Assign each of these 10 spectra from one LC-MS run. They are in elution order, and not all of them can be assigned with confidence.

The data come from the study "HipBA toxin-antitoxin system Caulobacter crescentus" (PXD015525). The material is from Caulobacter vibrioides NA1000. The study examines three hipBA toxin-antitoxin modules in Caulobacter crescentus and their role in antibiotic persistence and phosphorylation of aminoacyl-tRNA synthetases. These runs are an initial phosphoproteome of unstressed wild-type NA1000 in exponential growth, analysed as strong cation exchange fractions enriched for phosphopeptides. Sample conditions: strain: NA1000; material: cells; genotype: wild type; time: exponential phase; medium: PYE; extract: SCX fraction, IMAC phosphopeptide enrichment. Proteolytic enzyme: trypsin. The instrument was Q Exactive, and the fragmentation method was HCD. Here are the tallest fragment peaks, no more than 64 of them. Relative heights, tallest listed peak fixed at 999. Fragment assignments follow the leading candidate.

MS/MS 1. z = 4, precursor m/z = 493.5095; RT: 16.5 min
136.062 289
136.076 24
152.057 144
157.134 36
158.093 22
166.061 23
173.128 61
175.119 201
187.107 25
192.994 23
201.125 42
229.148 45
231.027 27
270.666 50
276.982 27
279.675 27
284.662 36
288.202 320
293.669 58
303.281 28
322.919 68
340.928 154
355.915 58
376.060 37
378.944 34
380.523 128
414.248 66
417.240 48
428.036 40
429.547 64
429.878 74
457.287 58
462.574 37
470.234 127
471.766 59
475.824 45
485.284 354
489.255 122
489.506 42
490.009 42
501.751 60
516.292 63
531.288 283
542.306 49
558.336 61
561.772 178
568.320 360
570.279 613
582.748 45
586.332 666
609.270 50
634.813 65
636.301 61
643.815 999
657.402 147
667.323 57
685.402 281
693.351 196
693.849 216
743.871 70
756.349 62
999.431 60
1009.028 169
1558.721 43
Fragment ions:
175.119  y1
288.202  y2
417.240  y3
531.288  y4
501.751  y8++
570.279  y9++
380.523  y9+++
643.815  y10++
429.547  y10+++
693.351  y11++
462.574  y11+++
743.871  y12++
414.248  b4
485.284  b5
586.332  b6
293.669  b6++
685.402  b7
158.093  y1-NH3
561.772  y9-NH3++
634.813  y10-H2O++
568.320  b6-H2O
284.662  b6-H2O++
457.287  a5
558.336  a6
657.402  a7
489.255  precursor-NH3++++
173.128  int(TV-CO)
201.125  int(TV)
429.878  y10+++ iso1
489.506  precursor-NH3++++ iso1
693.849  y11++ iso1
Top hit: VRASATVFHREADNEIR
Probability correct: 98%
Alternatives: n/a
Protein's organism: Caulobacter vibrioides
Stretches of unproven order: V1-S4, R10-D13

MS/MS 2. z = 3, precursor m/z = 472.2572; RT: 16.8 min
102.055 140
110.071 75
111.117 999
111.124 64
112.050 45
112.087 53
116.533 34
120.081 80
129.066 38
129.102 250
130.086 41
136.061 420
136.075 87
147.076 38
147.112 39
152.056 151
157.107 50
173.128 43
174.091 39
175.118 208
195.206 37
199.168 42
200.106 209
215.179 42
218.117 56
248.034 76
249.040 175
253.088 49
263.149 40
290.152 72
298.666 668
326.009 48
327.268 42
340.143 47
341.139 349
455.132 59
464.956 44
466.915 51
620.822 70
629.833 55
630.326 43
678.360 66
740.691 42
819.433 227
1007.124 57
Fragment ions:
175.118  y1
819.433  y7
629.833  y11++
298.666  b5++
620.822  b11++
157.107  y1-H2O
290.152  b5-NH3++
102.055  immonium E
112.087  immonium R-NH3
120.081  immonium F
Top hit: RPARDPALSFER
Probability correct: 50%
Alternatives: n/a

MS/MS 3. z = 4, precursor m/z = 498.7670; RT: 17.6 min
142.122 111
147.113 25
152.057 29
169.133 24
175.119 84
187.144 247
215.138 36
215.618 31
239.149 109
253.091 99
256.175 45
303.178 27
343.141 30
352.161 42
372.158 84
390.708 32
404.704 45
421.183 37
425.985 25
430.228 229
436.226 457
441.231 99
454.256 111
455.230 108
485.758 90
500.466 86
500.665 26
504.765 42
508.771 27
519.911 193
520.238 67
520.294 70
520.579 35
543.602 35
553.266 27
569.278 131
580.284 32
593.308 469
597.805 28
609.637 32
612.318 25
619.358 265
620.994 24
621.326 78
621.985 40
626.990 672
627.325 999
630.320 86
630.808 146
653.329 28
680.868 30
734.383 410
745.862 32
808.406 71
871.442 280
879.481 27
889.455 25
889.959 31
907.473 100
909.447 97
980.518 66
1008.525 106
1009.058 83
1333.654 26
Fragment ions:
175.119  y1
520.294  y4
619.358  y5
734.383  y6
871.442  y7
436.226  y7++
485.758  y8++
597.805  y10++
889.455  y16++
593.308  y16+++
626.990  y17+++
215.138  b2
621.326  b12-NH3++
187.144  a2
253.091  int(HD)
352.161  int(VHD)
627.325  y17+++ iso1
889.959  y16++ iso1
Top hit: ITGAGLRESHVHDVMITR
Probability correct: 98%
Alternatives: n/a
Protein's organism: Caulobacter vibrioides
Stretches of unproven order: G3-E8, S9-H10, M15-T17

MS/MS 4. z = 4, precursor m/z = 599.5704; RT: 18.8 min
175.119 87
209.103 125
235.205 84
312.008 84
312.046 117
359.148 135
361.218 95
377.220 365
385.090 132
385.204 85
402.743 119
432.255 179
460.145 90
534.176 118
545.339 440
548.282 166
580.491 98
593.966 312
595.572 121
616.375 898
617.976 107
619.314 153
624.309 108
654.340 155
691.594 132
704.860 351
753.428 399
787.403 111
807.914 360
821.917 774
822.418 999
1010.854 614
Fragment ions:
175.119  y1
361.218  y3
432.255  y4
545.339  y5
616.375  y6
753.428  y7
377.220  y7++
654.340  b14++
704.860  b15++
821.917  b17++
548.282  b17+++
593.966  b18+++
209.103  int(AH)
822.418  b17++ iso1
Top hit: VARPAGRDEGAVGATYAHAIAVSR
Probability correct: 90%
Alternatives: n/a
Protein's organism: Caulobacter vibrioides
Stretches of unproven order: V1-A14, Y16-A17, V22-S23

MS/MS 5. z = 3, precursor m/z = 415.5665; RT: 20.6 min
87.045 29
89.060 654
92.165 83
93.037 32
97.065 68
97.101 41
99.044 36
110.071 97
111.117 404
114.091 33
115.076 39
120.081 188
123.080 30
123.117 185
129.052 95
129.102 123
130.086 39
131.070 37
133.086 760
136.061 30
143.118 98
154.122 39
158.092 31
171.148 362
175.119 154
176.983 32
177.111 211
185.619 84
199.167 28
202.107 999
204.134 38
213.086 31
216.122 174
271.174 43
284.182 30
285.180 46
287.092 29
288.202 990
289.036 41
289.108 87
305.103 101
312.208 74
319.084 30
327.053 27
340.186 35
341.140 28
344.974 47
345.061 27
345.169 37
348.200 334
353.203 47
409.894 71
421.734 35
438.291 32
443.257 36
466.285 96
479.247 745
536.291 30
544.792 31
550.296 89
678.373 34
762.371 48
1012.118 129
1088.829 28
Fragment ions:
175.119  y1
288.202  y2
550.296  y4
762.371  y6
544.792  y9++
185.619  b3++
348.200  b6++
421.734  b7++
479.247  b8++
158.092  y1-NH3
271.174  y2-NH3
353.203  b3-NH3
466.285  b4-NH3
409.894  precursor-NH3+++
120.081  immonium F
Top hit: RGRLPDFDLR
Probability correct: 98%
Alternatives: n/a
Protein's organism: Caulobacter vibrioides
Stretches of unproven order: G2-R3, P5-D6

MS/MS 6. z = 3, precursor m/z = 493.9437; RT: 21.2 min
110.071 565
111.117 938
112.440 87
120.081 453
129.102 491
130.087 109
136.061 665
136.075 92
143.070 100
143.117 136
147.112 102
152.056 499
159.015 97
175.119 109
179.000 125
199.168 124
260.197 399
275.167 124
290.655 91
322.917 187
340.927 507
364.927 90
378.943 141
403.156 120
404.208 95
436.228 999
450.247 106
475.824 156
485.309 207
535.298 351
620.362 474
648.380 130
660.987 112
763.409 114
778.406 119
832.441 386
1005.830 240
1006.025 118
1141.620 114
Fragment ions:
175.119  y1
436.228  y4
535.298  y5
648.380  y6
763.409  y7
275.167  b5++
620.362  b6
832.441  b8
110.071  immonium H
120.081  immonium F
Top hit: GHRVVAPDLVGFGR
Probability correct: 98%
Alternatives: n/a
Protein's organism: Caulobacter vibrioides
Stretches of unproven order: G1-V5, G11-G13

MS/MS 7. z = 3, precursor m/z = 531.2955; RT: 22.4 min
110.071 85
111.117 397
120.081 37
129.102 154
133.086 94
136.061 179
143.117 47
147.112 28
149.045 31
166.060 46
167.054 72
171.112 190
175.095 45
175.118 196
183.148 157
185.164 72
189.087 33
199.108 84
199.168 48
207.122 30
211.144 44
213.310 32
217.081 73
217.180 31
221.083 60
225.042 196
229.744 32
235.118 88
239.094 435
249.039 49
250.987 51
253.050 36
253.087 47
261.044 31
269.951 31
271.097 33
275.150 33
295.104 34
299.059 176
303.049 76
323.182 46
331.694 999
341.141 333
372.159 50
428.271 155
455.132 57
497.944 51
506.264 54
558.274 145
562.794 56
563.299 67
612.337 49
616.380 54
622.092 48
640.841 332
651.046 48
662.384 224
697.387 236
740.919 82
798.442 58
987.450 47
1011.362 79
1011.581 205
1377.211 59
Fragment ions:
175.118  y1
428.271  y3
662.384  y5
331.694  y5++
506.264  y8++
562.794  y9++
612.337  y10++
640.841  y11++
697.387  y12++
199.108  b2
323.182  y5-NH3++
171.112  a2
110.071  immonium H
120.081  immonium F
563.299  y9++ iso1
Top hit: TPLGVISFDPHPRR
Probability correct: 98%
Alternatives: n/a
Protein's organism: Caulobacter vibrioides
Stretches of unproven order: T1-P2, S7-D9, P10-H11, P12-R13

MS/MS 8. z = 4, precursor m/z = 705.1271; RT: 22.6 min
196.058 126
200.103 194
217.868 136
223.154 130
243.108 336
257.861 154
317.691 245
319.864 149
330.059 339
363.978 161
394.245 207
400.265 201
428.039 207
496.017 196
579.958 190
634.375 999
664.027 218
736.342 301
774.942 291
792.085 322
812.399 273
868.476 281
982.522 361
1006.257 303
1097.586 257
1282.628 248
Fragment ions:
400.265  y3
634.375  y5
317.691  y5++
774.942  y13++
982.522  y17++
243.108  b3
Top hit: GANLAQADLTQADFREGQIAIPHPRK
Probability correct: 60%
Alternatives: n/a

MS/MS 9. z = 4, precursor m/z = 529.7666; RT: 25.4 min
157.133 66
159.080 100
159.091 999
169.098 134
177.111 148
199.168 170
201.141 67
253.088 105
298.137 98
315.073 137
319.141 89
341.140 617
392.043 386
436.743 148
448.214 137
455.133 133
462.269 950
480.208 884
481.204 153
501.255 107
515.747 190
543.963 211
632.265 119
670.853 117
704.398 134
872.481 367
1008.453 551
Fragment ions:
462.269  y4
704.398  y6
872.481  y8
436.743  y8++
480.208  b8++
169.098  int(PA)
298.137  int(PAE)
159.091  immonium W
Top hit: FRAHM[Oxidation]ADNVWPAEIPAFK
Probability correct: 60%
Alternatives: n/a

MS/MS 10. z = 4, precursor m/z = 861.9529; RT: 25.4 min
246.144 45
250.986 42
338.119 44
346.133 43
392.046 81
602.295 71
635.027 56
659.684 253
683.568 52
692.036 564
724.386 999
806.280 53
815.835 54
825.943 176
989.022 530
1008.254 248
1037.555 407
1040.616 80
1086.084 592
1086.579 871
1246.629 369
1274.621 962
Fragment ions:
1040.616  y9
825.943  y16++
989.022  y20++
659.684  y20+++
1037.555  y21++
692.036  y21+++
1086.084  y22++
724.386  y22+++
602.295  b12++
1274.621  b13
1246.629  a13
1086.579  y22++ iso1
Top hit: GAFRPQVFEGGGAPPPAASPAAAANDSRELPILGR
Probability correct: 60%
Alternatives: n/a